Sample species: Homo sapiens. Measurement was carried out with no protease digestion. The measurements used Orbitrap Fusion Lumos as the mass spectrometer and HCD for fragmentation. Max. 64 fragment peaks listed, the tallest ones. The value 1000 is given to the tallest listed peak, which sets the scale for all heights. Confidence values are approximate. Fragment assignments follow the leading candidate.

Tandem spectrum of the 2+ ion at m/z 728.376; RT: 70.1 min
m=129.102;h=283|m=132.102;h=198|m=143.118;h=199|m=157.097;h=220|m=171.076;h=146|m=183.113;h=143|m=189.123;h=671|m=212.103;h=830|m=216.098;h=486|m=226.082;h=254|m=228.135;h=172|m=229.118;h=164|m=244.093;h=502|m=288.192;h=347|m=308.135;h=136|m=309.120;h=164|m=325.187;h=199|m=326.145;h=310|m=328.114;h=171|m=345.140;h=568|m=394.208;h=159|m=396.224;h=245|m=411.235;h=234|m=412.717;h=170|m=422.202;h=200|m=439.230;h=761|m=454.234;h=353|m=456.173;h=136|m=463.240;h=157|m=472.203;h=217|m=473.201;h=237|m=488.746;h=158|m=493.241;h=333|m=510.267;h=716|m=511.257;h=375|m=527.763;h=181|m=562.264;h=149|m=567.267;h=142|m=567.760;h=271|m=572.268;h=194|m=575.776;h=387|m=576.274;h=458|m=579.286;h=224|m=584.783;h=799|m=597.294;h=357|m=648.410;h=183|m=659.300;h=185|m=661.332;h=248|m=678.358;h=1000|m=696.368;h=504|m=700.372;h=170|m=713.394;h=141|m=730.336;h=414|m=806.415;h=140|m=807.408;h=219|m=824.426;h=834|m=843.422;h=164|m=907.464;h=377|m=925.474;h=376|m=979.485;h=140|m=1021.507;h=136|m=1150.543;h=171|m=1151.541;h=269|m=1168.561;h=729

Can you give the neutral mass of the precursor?
1454.737 Da. Working: subtract the proton mass 1.00728 from the m/z, then multiply by 2.

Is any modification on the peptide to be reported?
Modifications to report: none.

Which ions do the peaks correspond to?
[(132.102, "y1"), (189.123, "y2"), (288.192, "y3"), (212.103, "b2"), (326.145, "b3"), (439.230, "b4"), (510.267, "b5"), (597.294, "b6"), (696.368, "b7"), (824.426, "b8"), (925.474, "b9"), (1168.561, "b11"), (308.135, "b3-H2O"), (309.120, "b3-NH3"), (422.202, "b4-NH3"), (493.241, "b5-NH3"), (579.286, "b6-H2O"), (678.358, "b7-H2O"), (806.415, "b8-H2O"), (907.464, "b9-H2O"), (1021.507, "b10-H2O"), (1150.543, "b11-H2O"), (1151.541, "b11-NH3"), (411.235, "a4"), (129.102, "internal VG-CO"), (157.097, "internal VG"), (216.098, "internal TN"), (226.082, "internal NE-H2O"), (228.135, "internal NI"), (229.118, "internal EV"), (244.093, "internal NE"), (325.187, "internal PNI"), (345.140, "internal TNE"), (396.224, "internal PNIA"), (473.201, "internal QTNE")]

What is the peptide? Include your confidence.
NPNIASVQTNEVGL (very high)

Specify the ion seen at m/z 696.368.
The ion observed at m/z 696.368 is b7. It represents the first 7 residues (NPNIASV), charge 1+.

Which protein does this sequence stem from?
Carbamoyl-phosphate synthase [ammonia], mitochondrial (CPS1, P31327), residues 463 to 476.